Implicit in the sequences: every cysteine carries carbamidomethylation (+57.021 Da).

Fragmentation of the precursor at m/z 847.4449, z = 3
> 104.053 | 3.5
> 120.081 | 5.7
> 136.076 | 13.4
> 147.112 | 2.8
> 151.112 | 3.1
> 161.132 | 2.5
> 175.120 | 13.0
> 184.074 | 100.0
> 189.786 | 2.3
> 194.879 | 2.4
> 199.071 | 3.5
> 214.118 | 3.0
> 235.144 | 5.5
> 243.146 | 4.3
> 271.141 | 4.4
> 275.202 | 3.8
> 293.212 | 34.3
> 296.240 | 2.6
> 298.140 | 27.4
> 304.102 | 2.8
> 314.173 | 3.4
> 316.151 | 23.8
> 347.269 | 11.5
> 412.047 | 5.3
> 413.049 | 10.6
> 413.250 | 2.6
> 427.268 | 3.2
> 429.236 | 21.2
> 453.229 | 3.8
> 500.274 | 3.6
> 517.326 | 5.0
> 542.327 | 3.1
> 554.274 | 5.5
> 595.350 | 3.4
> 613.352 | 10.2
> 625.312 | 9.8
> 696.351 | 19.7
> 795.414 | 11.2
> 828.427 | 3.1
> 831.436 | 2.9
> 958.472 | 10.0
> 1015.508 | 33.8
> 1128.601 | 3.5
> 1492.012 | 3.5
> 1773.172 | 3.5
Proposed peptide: DTVIIALGGGVIGDMIGYVAATFMR
P(correct): 99%
Precursor error: -2.0 ppm; Order taken from the database: D1-V3, L7-M15, F23-M24
Interpreted peaks:
104.05 M immonium
120.08 F immonium
136.08 Y immonium
175.12 y(1)
199.07 b(2)-H2O
214.12 int. GGV
271.14 int. GGGV
298.14 b(3)-H2O
316.15 b(3)
429.24 b(4)
453.23 y(3)
542.33 b(5)
554.27 y(4)
595.35 b(6)-H2O
613.35 b(6)
625.31 y(5)
696.35 y(6)
795.41 y(7)
958.47 y(8)
1015.51 y(9)
1128.60 y(10)

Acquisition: Source species: Neurospora crassa. Proteolysis was carried out with trypsin. The measurements were made on Q Exactive.